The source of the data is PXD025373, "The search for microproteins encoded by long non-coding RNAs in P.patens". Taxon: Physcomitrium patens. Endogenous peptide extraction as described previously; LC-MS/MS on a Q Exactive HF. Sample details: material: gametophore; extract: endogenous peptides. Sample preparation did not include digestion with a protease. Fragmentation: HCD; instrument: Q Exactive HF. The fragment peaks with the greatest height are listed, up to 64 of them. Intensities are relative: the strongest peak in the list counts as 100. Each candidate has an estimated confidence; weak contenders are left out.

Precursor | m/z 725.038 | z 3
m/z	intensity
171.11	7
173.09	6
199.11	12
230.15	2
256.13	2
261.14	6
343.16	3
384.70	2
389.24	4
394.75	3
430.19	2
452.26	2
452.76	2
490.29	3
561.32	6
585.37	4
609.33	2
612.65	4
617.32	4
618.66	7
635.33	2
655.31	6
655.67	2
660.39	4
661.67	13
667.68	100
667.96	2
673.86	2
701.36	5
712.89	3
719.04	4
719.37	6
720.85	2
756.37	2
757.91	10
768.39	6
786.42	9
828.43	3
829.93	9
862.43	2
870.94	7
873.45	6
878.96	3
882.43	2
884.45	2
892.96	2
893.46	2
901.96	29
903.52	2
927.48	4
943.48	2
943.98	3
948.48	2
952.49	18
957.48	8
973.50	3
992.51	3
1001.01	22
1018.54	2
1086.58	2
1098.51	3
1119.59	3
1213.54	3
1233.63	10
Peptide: ATPTGSSGPAINTDDKVATKIE (very strong)
PTMs: none; Elemental formula: C91H153N25O36; Matched intensity: 76%; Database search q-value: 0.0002; Protein: CP12 domain-containing protein (LOC112295962, A9T5W2); Position in protein: 51-72; Species: Physcomitrium patens; Residues whose order the peaks leave open: P9-A10, I21-E22
Ion assignments: 171.11 = internal-VA, 173.09 = b2, 199.11 = internal-TP, 230.15 = internal-TK, 256.13 = internal-PTG, 261.14 = y2, 343.16 = internal-PTGS, 389.24 = y3, 394.75 = y7++, 430.19 = internal-PTGSS, 452.26 = y8++, 452.76 = y8++ isotope, 490.29 = y4, 561.32 = y5, 617.32 = y11++, 635.33 = y19+++, 660.39 = y6, 667.68 = y20+++, 673.86 = y12++, 701.36 = y21+++, 719.04 = precursor-H2O+++, 719.37 = precursor-NH3+++, 757.91 = y14++, 786.42 = y15++, 829.93 = y16++, 873.45 = y17++, 892.96 = y18-H2O++, 893.46 = y18-H2O++ isotope, 901.96 = y18++, 903.52 = y8, 943.48 = y19-H2O++, 943.98 = y19-NH3++, 948.48 = b20-NH3++, 952.49 = y19++, 1001.01 = y20++, 1018.54 = y9, 1119.59 = y10, 1233.63 = y11